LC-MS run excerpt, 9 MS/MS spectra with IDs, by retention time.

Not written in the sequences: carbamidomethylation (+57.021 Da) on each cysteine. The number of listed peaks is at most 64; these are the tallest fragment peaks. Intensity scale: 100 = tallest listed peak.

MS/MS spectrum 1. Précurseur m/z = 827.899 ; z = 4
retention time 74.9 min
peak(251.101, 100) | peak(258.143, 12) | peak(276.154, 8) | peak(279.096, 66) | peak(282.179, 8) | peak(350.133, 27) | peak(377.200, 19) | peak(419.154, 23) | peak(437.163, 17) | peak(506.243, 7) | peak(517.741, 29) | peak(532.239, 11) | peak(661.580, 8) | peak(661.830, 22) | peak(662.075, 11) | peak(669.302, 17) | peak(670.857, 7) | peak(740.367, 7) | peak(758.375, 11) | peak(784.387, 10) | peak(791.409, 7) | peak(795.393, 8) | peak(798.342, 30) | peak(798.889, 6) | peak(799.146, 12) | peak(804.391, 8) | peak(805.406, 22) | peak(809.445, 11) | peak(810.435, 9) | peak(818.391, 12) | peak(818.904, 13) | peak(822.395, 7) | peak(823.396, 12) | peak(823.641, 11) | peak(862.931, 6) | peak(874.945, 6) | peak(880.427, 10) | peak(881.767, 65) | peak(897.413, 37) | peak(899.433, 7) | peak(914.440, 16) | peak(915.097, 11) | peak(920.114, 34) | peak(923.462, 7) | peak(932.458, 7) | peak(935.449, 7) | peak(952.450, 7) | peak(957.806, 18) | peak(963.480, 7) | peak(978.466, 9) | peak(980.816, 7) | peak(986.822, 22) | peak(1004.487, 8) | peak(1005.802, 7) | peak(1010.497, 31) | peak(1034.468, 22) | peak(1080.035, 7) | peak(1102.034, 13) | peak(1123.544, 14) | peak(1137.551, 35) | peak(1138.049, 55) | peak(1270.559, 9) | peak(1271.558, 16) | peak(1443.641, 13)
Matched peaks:
- 276.154: y2 +EK
- 377.200: y3 +T
- 506.243: y4 +E
- 669.302: y5 +Y
- 798.342: y6 +E
- 897.413: y7 +V
- 1034.468: y8 +H
- 517.741: y8(2+)
- 1138.049: y19(2+)
- 881.767: y23(3+)
- 920.114: y24(3+) +D
- 957.806: y25(3+) +I
- 986.822: y26(3+) +S
- 740.367: y26(4+)
- 1010.497: y27(3+) +A
- 798.889: y28(4+) +Y
- 279.096: b2 +DY
- 350.133: b3 +A
- 437.163: b4 +S
- 1102.034: b20(2+)
- 1137.551: b21(2+) +A
- 804.391: b22(3+) +H
- 880.427: b24(3+) +VE
- 258.143: y2-H2O
- 419.154: b4-H2O
- 532.239: b5-H2O
- 251.101: a2
- 823.396: p-NH3(4+)
- 799.146: y28(4+) iso1
- 823.641: p-NH3(4+) iso1
Best candidate: DYASIDAAPEERERGITINTAHVEYETEK picked at isotope +1
How sure: high, 99%
Mods: none
Theoretical neutral mass: 3306.5640 Da
Backbone bonds with an ion: 15 of 28

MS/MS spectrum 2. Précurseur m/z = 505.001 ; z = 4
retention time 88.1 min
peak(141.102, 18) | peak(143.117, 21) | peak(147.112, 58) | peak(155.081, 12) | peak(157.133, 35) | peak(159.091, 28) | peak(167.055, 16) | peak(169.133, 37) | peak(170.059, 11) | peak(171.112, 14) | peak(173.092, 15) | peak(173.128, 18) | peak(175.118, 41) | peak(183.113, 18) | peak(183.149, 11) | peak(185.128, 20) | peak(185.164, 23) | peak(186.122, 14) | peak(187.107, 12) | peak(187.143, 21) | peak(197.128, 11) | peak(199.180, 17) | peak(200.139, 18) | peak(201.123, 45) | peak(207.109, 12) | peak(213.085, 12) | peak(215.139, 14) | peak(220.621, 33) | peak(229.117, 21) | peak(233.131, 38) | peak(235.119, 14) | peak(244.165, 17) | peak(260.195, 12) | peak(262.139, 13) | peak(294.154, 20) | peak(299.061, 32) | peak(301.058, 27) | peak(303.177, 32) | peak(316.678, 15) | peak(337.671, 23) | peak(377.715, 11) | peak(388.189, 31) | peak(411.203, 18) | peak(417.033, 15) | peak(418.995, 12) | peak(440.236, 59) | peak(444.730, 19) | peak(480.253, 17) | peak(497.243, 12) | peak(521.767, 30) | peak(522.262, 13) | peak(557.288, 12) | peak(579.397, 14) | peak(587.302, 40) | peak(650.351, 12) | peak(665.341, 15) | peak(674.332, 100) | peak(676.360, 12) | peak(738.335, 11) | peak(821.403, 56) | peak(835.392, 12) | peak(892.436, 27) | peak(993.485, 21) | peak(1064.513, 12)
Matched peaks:
- 175.118: y1 +R
- 303.177: y2 +Q
- 440.236: y3 +H
- 220.621: y3(2+)
- 587.302: y4 +F
- 294.154: y4(2+)
- 674.332: y5 +S
- 337.671: y5(2+)
- 821.403: y6 +F
- 411.203: y6(2+)
- 892.436: y7 +A
- 993.485: y8 +T
- 497.243: y8(2+)
- 1064.513: y9 +A
- 197.128: b2-CH4SO
- 233.131: a2
Best candidate: M[+15.9949]LQTPHDLATAFSFHQR picked at isotope +1
How sure: fairly high, 85%
Other contenders: MLQTP[+15.9949]HDLATAFSFHQR picked at isotope +1 (very low, 15%)
Mods: oxidation on M1
Theoretical neutral mass: 2014.9683 Da
Backbone bonds with an ion: 9 of 16

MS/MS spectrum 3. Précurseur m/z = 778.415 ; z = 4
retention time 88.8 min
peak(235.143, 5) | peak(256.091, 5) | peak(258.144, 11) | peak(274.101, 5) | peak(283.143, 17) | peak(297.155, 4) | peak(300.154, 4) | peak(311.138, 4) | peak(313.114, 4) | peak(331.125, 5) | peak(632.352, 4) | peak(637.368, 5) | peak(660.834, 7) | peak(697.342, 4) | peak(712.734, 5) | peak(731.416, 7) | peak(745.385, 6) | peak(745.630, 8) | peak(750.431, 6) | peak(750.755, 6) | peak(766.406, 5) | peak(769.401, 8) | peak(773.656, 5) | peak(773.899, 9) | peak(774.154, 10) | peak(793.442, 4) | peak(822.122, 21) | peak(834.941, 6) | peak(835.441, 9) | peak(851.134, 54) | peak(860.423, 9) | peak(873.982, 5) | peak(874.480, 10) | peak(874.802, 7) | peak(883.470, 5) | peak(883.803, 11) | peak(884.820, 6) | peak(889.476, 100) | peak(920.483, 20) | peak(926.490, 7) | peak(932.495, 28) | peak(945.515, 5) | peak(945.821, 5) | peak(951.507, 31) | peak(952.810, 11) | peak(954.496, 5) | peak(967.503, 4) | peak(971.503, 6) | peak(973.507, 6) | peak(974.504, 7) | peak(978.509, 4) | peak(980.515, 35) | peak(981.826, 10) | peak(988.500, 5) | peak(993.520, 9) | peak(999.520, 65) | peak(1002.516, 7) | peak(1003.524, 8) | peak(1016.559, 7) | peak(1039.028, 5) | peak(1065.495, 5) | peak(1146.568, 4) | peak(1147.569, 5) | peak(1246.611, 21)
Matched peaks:
- 637.368: y5
- 766.406: y6 +E
- 920.483: y8 +PG
- 1146.568: y10 +PE
- 834.941: y15(2+)
- 712.734: y19(3+)
- 750.431: y20(3+) +I
- 822.122: y22(3+) +SQ
- 851.134: y23(3+) +S
- 889.476: y24(3+) +D
- 932.495: y25(3+) +E
- 951.507: y26(3+) +G
- 980.515: y27(3+) +S
- 999.520: y28(3+) +G
- 258.144: b3 +LGS
- 297.155: b4-H2O
- 973.507: b19-H2O(2+)
- 773.656: p-H2O(4+)
- 773.899: p-NH3(4+)
- 256.091: int(SGE-H2O)
- 274.101: int(SGE)
- 331.125: int(GSGE)
- 774.154: p-NH3(4+) iso1
- 835.441: y15(2+) iso1
- 1147.569: y10 iso1
Best candidate: LGSGEDSSQIIVRVPPRTAPEPGETVYVR picked at isotope +1
How sure: high, 98%
Mods: none
Theoretical neutral mass: 3108.6204 Da
Backbone bonds with an ion: 14 of 28

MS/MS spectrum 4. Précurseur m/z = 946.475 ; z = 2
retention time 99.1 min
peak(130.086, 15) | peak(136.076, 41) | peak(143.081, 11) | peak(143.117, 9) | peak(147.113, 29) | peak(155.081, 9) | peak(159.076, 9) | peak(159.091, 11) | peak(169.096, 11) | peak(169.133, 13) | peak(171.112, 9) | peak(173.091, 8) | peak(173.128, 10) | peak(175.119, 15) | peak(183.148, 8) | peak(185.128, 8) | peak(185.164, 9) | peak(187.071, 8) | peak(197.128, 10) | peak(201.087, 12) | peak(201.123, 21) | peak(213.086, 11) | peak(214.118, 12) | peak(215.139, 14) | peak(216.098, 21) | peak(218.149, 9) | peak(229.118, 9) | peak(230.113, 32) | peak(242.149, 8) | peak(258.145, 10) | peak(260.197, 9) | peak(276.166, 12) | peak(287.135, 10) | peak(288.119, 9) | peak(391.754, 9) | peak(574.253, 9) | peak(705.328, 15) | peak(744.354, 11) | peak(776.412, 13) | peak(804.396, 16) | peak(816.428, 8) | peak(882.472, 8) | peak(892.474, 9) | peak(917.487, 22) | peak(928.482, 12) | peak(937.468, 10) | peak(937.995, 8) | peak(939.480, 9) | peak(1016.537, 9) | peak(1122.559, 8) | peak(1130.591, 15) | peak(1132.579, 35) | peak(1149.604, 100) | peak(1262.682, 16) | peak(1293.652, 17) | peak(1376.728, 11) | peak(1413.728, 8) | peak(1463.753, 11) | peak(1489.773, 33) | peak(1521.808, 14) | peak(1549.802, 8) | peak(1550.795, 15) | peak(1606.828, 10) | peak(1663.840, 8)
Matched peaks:
- 175.119: y1 +R
- 276.166: y2 +T
- 705.328: y5 +WQD
- 804.396: y6 +V
- 917.487: y7 +I
- 1130.591: y9 +NV
- 1293.652: y10 +Y
- 1489.773: y12 +PV
- 216.098: b2 +NT
- 288.119: int(TGE)
- 136.076: immonium Y
- 159.091: immonium W
Best candidate: NTGEPVYNVIVWQDTR picked at isotope +1
How sure: high, 99%
Mods: none
Theoretical neutral mass: 1889.9272 Da
Backbone bonds with an ion: 9 of 15

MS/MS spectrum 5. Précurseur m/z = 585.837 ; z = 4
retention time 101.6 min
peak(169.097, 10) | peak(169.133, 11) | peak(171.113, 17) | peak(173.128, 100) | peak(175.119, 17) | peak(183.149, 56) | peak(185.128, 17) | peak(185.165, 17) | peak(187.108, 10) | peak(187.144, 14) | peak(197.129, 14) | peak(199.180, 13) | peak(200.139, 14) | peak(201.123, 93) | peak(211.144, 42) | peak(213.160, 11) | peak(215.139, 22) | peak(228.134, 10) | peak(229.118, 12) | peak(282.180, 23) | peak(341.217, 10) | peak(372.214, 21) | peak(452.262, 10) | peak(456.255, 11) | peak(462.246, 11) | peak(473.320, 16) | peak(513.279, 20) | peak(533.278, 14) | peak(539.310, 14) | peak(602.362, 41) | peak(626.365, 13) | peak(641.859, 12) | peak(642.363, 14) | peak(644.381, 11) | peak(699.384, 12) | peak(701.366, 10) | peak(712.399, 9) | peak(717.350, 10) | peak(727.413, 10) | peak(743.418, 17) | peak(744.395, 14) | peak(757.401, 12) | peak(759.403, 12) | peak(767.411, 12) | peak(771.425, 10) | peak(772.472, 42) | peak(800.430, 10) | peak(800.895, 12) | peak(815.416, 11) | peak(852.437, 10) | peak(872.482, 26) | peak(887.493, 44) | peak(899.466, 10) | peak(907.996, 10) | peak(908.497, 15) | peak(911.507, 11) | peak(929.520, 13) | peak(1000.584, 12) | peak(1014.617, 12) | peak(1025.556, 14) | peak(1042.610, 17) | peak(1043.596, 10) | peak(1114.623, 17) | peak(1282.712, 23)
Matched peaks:
- 473.320: y4
- 602.362: y5 +E
- 772.472: y7 +GI
- 887.493: y8 +D
- 1000.584: y9 +I
- 1114.623: y10 +N
- 372.214: y10(3+)
- 1282.712: y12 +PA
- 641.859: y12(2+)
- 767.411: y14(2+) +HN
- 872.482: y16(2+) +PL
- 907.996: y17(2+) +A
- 201.123: b2 +SL
- 173.128: a2
- 282.180: int(PLA)
- 456.255: int(EVAR)
- 462.246: int(PLHN)
- 642.363: y12(2+) iso1
- 908.497: y17(2+) iso1
Best candidate: SLIPLAPLHNPANIDGIEVARK picked at isotope +2
How sure: high, 99%
Mods: none
Theoretical neutral mass: 2337.3169 Da
Backbone bonds with an ion: 11 of 21

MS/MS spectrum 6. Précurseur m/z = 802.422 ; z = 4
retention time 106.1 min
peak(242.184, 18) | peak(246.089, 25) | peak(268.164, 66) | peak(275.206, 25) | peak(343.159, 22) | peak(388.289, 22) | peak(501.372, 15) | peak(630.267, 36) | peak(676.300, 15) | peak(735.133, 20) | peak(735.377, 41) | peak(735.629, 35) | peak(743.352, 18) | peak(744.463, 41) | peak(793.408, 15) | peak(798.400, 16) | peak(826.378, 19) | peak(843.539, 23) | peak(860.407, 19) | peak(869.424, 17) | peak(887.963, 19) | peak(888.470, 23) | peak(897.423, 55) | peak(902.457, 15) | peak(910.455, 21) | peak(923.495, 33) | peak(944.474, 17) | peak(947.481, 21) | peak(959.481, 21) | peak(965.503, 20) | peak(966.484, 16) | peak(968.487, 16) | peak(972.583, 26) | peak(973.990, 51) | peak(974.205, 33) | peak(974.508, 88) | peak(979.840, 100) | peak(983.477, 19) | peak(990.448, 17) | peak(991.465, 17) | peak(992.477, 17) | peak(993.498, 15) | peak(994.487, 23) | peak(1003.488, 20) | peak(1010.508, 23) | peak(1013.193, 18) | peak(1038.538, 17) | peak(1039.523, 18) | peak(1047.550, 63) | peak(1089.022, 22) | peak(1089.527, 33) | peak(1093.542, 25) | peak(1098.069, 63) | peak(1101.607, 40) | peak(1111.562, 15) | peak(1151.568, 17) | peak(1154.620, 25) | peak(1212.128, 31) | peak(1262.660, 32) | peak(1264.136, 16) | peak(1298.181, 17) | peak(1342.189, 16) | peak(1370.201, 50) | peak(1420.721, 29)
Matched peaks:
- 275.206: y2 +KK
- 388.289: y3 +L
- 501.372: y4 +I
- 744.463: y6 +NE
- 1101.607: y9 +EEV
- 887.963: y15(2+)
- 923.495: y16(2+) +A
- 1047.550: y18(2+) +FT
- 1098.069: y19(2+) +T
- 1154.620: y20(2+) +L
- 1212.128: y21(2+) +D
- 1262.660: y22(2+) +T
- 1298.181: y23(2+) +A
- 1370.201: y25(2+) +GS
- 1420.721: y26(2+) +T
- 947.481: y26(3+)
- 979.840: y27(3+) +P
- 268.164: b3 +APV
- 897.423: b10
- 1010.508: b11 +L
- 1111.562: b12 +T
- 965.503: y17-NH3(2+)
- 1038.538: y18-H2O(2+)
- 1093.542: b12-H2O
- 994.487: b20-NH3(2+)
- 242.184: int(LK)
- 343.159: int(EVN)
- 888.470: y15(2+) iso1
Best candidate: APVPTGSATDLTFTASRETTVEEVNEILKK picked at isotope +2
How sure: high, 99%
Mods: none
Theoretical neutral mass: 3203.6562 Da
Backbone bonds with an ion: 16 of 29

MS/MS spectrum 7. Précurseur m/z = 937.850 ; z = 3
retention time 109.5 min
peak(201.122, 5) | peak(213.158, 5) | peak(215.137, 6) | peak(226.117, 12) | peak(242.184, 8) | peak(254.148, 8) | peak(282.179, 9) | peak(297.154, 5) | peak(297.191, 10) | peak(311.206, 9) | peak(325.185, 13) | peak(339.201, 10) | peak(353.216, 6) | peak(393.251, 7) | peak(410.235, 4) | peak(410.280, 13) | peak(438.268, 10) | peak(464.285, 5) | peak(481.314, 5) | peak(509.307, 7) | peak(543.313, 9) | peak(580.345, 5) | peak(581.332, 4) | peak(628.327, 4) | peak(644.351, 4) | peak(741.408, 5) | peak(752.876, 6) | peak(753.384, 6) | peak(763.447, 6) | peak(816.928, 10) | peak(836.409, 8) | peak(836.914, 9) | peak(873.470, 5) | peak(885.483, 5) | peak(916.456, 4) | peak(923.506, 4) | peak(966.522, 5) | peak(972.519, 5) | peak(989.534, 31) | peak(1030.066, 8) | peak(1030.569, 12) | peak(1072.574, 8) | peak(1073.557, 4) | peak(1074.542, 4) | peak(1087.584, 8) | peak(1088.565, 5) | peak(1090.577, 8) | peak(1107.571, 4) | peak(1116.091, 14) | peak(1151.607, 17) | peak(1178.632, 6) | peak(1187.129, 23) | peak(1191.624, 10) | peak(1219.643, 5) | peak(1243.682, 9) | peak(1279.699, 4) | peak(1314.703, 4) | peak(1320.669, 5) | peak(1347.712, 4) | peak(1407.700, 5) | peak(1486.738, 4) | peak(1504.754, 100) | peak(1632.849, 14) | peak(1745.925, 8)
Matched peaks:
- 763.447: y7
- 989.534: y9 +PE
- 1090.577: y10 +T
- 1191.624: y11 +T
- 1320.669: y12 +E
- 1407.700: y13 +S
- 1504.754: y14 +P
- 752.876: y14(2+)
- 1632.849: y15 +K
- 816.928: y15(2+)
- 1745.925: y16 +L
- 873.470: y16(2+)
- 1030.066: y19(2+) +TIV
- 1087.584: y20(2+) +N[+0.9840]
- 1116.091: y21(2+) +G
- 1151.607: y22(2+) +A
- 1187.129: y23(2+) +A
- 1243.682: y24(2+) +L
- 885.483: y26(3+) +PA
- 254.148: b3 +VGP
- 325.185: b4 +A
- 438.268: b5 +L
- 509.307: b6 +A
- 580.345: b7 +A
- 966.522: b11
- 972.519: y9-NH3
- 1072.574: y10-H2O
- 1073.557: y10-NH3
- 1486.738: y14-H2O
- 1107.571: y21-NH3(2+)
- 1347.712: y27-NH3(2+)
- 836.409: b10-NH3
- 297.191: a4
- 481.314: a6
- 213.158: int(IV)
- 215.137: int(TI)
- 226.117: int(GPA)
- 242.184: int(LK)
- 282.179: int(PAL)
- 339.201: int(GPAL)
- 353.216: int(PALA)
- 753.384: y14(2+) iso1
- 1030.569: y19(2+) iso1
Best candidate: VGPALAAGN[+0.9840]TIVLKPSETTPESALVFAR picked at isotope +1
How sure: fairly high, 90%
Mods: deamidation on N9
Theoretical neutral mass: 2809.5226 Da
Backbone bonds with an ion: 18 of 27

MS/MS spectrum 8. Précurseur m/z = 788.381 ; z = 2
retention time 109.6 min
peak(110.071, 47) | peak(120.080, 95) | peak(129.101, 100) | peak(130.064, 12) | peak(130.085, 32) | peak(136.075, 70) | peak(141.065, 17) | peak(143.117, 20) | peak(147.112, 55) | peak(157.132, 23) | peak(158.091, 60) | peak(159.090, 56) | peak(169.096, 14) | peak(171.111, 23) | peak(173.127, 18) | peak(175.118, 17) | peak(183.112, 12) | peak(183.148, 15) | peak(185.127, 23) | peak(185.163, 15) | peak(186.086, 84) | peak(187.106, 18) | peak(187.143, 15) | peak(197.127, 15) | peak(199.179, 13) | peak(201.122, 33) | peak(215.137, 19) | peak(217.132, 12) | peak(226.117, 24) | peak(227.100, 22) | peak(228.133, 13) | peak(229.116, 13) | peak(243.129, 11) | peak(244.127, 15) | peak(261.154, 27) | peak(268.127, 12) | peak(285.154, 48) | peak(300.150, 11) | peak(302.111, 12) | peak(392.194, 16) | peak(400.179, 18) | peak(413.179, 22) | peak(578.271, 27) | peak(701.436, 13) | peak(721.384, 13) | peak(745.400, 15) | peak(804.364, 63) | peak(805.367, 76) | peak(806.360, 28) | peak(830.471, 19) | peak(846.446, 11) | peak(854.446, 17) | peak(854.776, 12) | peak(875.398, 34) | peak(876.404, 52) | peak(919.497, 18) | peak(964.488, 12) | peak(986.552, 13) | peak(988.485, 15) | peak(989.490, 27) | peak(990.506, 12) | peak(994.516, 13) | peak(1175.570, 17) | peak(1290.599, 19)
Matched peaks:
- 147.112: y1 +K
- 261.154: y2 +N
- 392.194: y3 +M
- 578.271: y4 +W
- 804.364: y6 +PE
- 875.398: y7 +A
- 988.485: y8 +L
- 186.086: b2 +NA
- 285.154: b3 +V
- 400.179: b4 +D
- 129.101: y1-H2O
- 130.085: y1-NH3
- 244.127: y2-NH3
- 268.127: b3-NH3
- 158.091: a2
- 413.179: int(PEW)
- 159.090: immonium W
- 805.367: y6 iso1
- 876.404: y7 iso1
- 989.490: y8 iso1
Best candidate: NAVDWLAPEWMNK picked at isotope +2
How sure: high, 99%
Mods: none
Theoretical neutral mass: 1572.7395 Da
Backbone bonds with an ion: 10 of 12

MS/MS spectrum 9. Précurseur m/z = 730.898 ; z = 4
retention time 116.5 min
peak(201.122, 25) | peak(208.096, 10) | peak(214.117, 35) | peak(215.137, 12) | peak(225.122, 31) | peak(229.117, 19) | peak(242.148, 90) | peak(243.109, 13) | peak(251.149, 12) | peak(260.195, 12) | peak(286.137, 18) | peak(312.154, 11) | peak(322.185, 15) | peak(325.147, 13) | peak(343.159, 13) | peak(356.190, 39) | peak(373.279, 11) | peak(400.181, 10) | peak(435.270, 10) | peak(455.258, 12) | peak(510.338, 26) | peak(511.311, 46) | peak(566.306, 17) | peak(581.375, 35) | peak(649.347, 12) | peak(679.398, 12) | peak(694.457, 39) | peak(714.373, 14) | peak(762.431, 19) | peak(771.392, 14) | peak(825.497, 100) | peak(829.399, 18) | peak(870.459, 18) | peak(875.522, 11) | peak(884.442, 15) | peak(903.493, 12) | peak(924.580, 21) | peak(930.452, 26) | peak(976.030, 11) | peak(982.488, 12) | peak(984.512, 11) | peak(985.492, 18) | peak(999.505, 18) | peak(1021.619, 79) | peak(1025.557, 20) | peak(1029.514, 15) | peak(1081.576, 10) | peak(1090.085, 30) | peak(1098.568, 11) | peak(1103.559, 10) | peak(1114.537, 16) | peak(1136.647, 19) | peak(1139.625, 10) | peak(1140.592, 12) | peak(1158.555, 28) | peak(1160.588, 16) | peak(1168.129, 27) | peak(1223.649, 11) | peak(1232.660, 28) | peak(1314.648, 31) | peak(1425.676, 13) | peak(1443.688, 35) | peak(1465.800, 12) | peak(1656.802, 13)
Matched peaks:
- 260.195: y2 +LK
- 373.279: y3 +L
- 510.338: y4 +H
- 581.375: y5 +A
- 694.457: y6 +L
- 825.497: y7 +M
- 1021.619: y9 +PV
- 511.311: y9(2+)
- 1136.647: y10 +D
- 1465.800: y13 +DLT
- 976.030: y17(2+)
- 1025.557: y18(2+) +V
- 1090.085: y19(2+) +E
- 1139.625: y20(2+) +V
- 1168.129: y21(2+) +G
- 1232.660: y22(2+) +E
- 242.148: b2 +IQ
- 356.190: b3 +N
- 455.258: b4 +V
- 1081.576: y19-NH3(2+)
- 1223.649: y22-H2O(2+)
- 225.122: b2-NH3
- 1160.588: b21-H2O(2+)
- 201.122: int(VT)
- 214.117: int(NV)
- 215.137: int(LT)
- 229.117: int(VE)
- 243.109: int(QN)
- 251.149: int(HL)
- 286.137: int(VEG)
- 312.154: int(DPV)
- 322.185: int(LAH)
- 325.147: int(NVE-H2O)
- 343.159: int(NVE)
- 400.181: int(NVEG)
- 435.270: int(LAHL)
- 649.347: int(PVMLAH)
Best candidate: IQNVEGVEVTRIN[+0.9840]DLTDPVMLAHLLK picked at isotope +2
How sure: fairly high, 90%
Mods: deamidation on N13
Theoretical neutral mass: 2917.5583 Da
Backbone bonds with an ion: 17 of 25

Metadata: Calculus (<10 mg) decalcified with EDTA (Tryps-IN protocol); EDTA supernatant and washed pellet fractions digested with trypsin and Lys-C, C18 StageTip cleanup; LC-MS/MS on Orbitrap Q Exactive Plus. Sample details: organism: Homo sapiens; material: dental calculus (archaeological). Protease: trypsin. Run on Q Exactive Plus, fragmented with HCD.